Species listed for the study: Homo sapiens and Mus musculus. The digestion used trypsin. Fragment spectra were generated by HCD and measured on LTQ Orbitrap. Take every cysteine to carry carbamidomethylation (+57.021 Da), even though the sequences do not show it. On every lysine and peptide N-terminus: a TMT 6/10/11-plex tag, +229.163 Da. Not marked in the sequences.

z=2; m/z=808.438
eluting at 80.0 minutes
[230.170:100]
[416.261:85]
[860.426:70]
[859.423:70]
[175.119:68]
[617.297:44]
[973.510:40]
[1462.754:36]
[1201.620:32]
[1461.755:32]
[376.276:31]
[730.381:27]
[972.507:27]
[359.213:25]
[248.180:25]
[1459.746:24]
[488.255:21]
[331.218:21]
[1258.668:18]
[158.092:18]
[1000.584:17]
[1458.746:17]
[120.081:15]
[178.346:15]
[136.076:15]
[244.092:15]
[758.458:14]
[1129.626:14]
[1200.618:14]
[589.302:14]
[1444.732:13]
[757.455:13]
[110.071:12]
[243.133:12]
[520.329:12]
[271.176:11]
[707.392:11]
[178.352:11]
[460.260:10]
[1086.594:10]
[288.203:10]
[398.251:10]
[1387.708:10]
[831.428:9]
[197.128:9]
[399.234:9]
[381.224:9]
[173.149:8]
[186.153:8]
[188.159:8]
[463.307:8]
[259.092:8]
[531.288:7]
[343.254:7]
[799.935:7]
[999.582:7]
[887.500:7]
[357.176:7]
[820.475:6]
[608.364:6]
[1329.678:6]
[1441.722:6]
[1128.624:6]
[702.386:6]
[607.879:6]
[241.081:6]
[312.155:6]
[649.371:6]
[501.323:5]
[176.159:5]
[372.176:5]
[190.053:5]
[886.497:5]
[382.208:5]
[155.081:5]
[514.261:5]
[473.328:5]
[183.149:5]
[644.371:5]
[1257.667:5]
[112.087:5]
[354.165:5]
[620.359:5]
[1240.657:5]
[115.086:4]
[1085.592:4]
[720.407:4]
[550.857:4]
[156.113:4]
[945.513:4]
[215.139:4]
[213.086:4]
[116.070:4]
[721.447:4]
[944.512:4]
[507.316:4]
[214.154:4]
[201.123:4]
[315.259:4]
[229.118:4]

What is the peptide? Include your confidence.
EEELELIDQLR
Estimated probability: 0.99
Could also be: nothing close

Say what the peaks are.
175.119 = y(1); 288.203 = y(2); 416.261 = y(3); 531.288 = y(4); 644.371 = y(5); 757.455 = y(6); 886.497 = y(7); 999.582 = y(8); 1128.624 = y(9); 1257.667 = y(10); 359.213 = b(1); 488.255 = b(2); 617.297 = b(3); 730.381 = b(4); 859.423 = b(5); 972.507 = b(6); 1085.592 = b(7); 1200.618 = b(8); 158.092 = y(1)-NH3; 271.176 = y(2)-NH3; 398.251 = y(3)-H2O; 399.234 = y(3)-NH3; 514.261 = y(4)-NH3; 331.218 = a(1); 460.260 = a(2); 589.302 = a(3); 702.386 = a(4); 831.428 = a(5); 944.512 = a(6); 354.165 = int(EEL-H2O); 357.176 = int(IDQ); 372.176 = int(EEL); 112.087 = R-NH3 immonium; 230.170 = intact tag; 860.426 = b(5) 13C; 945.513 = a(6) 13C

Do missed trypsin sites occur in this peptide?
None were missed.

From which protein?
DISP complex protein LRCH3 (LRCH3, Q96II8, Homo sapiens), residues 653 to 663.

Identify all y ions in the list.
y1, y2, y3, y4, y5, y6, y7, y8, y9 and y10.

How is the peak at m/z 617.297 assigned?
That's b(3) at m/z 617.297, in other words the first 3 residues (EEE), charge 1+.